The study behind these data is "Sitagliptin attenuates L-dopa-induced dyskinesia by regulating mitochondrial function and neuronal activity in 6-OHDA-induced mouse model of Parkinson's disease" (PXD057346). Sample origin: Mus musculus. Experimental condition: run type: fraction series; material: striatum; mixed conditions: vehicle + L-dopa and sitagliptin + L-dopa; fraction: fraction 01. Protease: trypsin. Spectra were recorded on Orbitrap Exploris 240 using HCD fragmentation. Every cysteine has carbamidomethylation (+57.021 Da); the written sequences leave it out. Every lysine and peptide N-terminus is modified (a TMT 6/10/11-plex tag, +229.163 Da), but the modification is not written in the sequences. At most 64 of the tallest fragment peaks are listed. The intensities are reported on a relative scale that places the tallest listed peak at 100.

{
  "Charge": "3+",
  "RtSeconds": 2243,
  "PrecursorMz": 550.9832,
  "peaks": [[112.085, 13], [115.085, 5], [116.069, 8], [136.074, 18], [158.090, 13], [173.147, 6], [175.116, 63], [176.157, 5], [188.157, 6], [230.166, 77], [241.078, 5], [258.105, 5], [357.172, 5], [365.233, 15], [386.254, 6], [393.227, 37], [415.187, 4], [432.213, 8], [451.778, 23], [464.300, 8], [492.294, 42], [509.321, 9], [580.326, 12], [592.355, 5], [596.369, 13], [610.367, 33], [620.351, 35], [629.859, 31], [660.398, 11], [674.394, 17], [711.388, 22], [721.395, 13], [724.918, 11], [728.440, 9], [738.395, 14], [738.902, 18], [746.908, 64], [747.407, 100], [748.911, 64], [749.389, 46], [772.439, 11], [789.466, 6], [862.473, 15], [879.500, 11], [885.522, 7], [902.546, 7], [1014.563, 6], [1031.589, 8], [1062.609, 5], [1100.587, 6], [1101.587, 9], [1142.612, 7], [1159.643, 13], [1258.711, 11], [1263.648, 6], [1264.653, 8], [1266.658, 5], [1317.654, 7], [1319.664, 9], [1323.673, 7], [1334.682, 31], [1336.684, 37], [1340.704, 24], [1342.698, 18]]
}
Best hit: YVQELKQER (secure, 99%)
Modifications: only the fixed ones
Chemical formula: C68[13C]8H125N17[15N]2O21
Mass error: -13.8 ppm
Intensity explained: 53%
Backbone bonds with an ion: 8 of 8
Organism: Mus musculus
Measured neutral mass: 1649.928 Da
Residues whose order the peaks leave open: none
Ion assignments: imm R-NH3 at 112.085 | imm Y at 136.074 | y1-NH3 at 158.090 | y1 at 175.116 | intact tag at 230.166 | QE internal at 258.105 | VQE internal at 357.172 | a1 at 365.233 | b1 at 393.227 | y3-NH3 at 415.187 | y3 at 432.213 | y5^2+ at 451.778 | a2 at 464.300 | b2 at 492.294 | y7^2+ at 580.326 | a3 at 592.355 | b6^2+ at 610.367 | b3 at 620.351 | y8^2+ at 629.859 | b7^2+ at 674.394 | a4 at 721.395 | QELK internal at 728.440 | b4 at 749.389 | y4-NH3 at 772.439 | y4 at 789.466 | b5 at 862.473 | y5-NH3 at 885.522 | y5 at 902.546 | y6-NH3 at 1014.563 | y6 at 1031.589 | y7-NH3 at 1142.612 | y7 at 1159.643 | y8 at 1258.711